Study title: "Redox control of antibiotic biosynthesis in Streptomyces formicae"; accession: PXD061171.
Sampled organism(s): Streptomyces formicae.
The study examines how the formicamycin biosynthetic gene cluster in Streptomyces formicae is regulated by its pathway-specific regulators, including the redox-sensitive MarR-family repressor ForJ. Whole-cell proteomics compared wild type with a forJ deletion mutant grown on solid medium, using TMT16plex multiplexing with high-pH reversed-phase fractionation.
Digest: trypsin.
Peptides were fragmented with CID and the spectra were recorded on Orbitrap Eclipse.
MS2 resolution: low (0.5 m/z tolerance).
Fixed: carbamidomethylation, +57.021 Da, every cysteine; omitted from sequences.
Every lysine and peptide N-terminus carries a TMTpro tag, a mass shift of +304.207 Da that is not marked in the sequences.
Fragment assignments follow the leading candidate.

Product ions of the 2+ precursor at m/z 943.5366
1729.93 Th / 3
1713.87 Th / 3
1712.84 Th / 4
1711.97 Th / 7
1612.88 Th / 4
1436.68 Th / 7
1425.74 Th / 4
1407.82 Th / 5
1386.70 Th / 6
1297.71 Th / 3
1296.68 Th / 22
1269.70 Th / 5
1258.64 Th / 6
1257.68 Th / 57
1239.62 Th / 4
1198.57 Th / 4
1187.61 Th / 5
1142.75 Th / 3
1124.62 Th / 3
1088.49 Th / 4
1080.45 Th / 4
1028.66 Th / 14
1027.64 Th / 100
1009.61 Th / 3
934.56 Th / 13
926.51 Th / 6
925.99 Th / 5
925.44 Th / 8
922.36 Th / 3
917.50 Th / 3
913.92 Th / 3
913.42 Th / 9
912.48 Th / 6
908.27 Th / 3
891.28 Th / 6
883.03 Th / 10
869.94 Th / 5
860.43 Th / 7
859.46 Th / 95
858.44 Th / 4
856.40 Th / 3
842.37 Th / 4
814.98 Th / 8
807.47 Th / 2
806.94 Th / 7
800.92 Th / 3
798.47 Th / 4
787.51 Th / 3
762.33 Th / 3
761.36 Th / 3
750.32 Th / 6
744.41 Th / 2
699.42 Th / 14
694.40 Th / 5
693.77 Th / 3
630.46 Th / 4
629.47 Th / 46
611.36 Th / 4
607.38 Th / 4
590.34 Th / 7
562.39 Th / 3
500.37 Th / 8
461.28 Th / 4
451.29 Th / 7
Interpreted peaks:
| m/z | ion |
|---|---|
| 461.28 | b(1) |
| 500.37 | y(4) |
| 562.39 | a(2) |
| 590.34 | b(2) |
| 611.36 | y(5)-H2O |
| 629.47 | y(5) |
| 630.46 | y(5) iso1 |
| 842.37 | b(5)-NH3 |
| 859.46 | b(5) |
| 860.43 | b(5) iso1 |
| 934.56 | precursor-H2O 2+ |
| 1009.61 | y(9)-H2O |
| 1027.64 | y(9) |
| 1028.66 | y(9) iso1 |
| 1239.62 | b(9)-H2O |
| 1257.68 | b(9) |
| 1258.64 | b(9) iso1 |
| 1296.68 | y(12) |
| 1297.71 | y(12) iso1 |
| 1386.70 | b(10) |
| 1407.82 | y(13)-H2O |
| 1425.74 | y(13) |
| 1612.88 | b(12) |
| 1711.97 | b(13) |
| 1712.84 | b(13) iso1 |
Peptide: REPGDGLLDELIVR
Match confidence: 0.99
Mods: only the fixed ones
Formula: C76[13C]7H141N21[15N]2O26
Calculated mass: 1885.0594 Da
Error: -0.4 ppm
Cleavages seen: 7 of 13
Stretches of unproven order: P3-D5, G6-D9